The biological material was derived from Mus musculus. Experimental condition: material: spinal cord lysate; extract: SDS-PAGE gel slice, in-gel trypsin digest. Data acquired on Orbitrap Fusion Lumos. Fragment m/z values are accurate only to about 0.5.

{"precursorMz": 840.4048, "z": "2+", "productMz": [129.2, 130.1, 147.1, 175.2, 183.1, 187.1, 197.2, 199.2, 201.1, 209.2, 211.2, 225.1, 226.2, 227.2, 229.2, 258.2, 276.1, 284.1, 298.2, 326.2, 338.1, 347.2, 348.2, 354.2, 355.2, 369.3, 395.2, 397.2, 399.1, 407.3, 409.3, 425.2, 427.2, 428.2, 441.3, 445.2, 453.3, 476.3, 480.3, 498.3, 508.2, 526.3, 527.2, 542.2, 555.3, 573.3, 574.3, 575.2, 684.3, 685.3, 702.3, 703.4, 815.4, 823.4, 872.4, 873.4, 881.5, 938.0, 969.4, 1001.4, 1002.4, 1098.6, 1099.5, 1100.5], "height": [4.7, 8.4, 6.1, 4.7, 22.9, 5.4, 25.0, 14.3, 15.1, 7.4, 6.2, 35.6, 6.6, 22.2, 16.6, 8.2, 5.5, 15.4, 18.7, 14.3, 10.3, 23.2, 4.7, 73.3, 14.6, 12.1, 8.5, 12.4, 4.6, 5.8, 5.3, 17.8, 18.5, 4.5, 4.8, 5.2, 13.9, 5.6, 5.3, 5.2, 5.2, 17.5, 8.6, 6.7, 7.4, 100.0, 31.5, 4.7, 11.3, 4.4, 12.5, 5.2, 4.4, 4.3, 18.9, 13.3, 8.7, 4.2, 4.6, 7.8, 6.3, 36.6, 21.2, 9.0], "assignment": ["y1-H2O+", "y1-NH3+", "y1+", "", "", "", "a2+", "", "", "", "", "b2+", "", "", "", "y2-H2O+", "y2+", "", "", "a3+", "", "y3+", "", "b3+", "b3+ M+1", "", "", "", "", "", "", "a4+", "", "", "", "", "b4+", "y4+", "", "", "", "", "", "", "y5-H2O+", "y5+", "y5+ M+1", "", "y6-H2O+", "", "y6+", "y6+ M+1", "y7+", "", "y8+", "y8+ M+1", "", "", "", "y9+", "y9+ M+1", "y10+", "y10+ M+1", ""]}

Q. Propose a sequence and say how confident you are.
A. [Ammonia-loss]-QLEVEPEGLEPEAEK
Confidence: 99%

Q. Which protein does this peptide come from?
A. Lon protease homolog, mitochondrial (Lonp1, Q8CGK3), residues 207 to 221.

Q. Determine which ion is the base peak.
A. m/z 573.3, ion y5+, the last 5 residues (PEAEK), charge 1+.